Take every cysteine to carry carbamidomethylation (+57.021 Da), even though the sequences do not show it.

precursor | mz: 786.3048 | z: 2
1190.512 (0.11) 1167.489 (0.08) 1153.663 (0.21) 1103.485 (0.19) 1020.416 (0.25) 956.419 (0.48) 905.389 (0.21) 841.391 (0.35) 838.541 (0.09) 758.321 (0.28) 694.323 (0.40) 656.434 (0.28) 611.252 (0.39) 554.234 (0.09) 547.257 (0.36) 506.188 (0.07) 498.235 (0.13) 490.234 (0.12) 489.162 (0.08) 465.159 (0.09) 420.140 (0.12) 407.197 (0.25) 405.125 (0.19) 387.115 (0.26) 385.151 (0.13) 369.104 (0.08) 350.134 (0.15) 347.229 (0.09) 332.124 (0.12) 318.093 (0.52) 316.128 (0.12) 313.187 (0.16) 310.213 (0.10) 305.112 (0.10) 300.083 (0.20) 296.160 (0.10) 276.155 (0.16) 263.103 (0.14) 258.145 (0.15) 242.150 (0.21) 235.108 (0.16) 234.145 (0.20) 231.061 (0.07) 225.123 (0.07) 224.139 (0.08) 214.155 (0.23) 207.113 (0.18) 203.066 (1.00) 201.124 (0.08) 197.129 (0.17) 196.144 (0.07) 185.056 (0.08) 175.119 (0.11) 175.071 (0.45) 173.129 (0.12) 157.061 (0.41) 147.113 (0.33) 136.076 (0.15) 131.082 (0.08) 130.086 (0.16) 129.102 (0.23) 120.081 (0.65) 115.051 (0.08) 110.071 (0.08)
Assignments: 120.081 = imm F; 129.102 = y1-18; 130.086 = y1-17; 147.113 = y1; 175.071 = a2; 185.056 = b2-18; 203.066 = b2; 207.113 = internal SF-28; 231.061 = internal DD; 235.108 = internal SF; 258.145 = y2-18; 263.103 = internal FD; 276.155 = y2; 300.083 = b3-18; 318.093 = b3; 332.124 = internal DSF-18; 350.134 = internal DSF; 387.115 = b4-18; 405.125 = b4; 407.197 = y3; 465.159 = internal DDSF; 490.234 = y4-64; 547.257 = y5-64; 554.234 = y4; 611.252 = y5; 694.323 = y6-64; 758.321 = y6; 841.391 = y7-64; 905.389 = y7; 956.419 = y8-64; 1020.416 = y8; 1103.485 = y9-64; 1167.489 = y9; 1190.512 = y10-64
Best match: SDDSFDFFGM[Oxidation]MEK [highly likely]; or SDDSFDFFGMM[Oxidation]EK [less likely]
Modified residues: oxidation on M10
Mass error: -0.3 ppm
Share of listed intensity explained: 69%
Measured neutral mass: 1570.595 Da

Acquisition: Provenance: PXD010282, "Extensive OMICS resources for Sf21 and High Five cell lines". Species in the dataset: Spodoptera frugiperda and Trichoplusia ni. Sample conditions: strain: Sf21; material: cells; extract: tryptic peptides, high pH reversed-phase prefractionated; method: MaxQuant Andromeda peak list, HCD FTMS. Protease used: trypsin. The software merged each recognised isotope cluster into one peak at charge 1.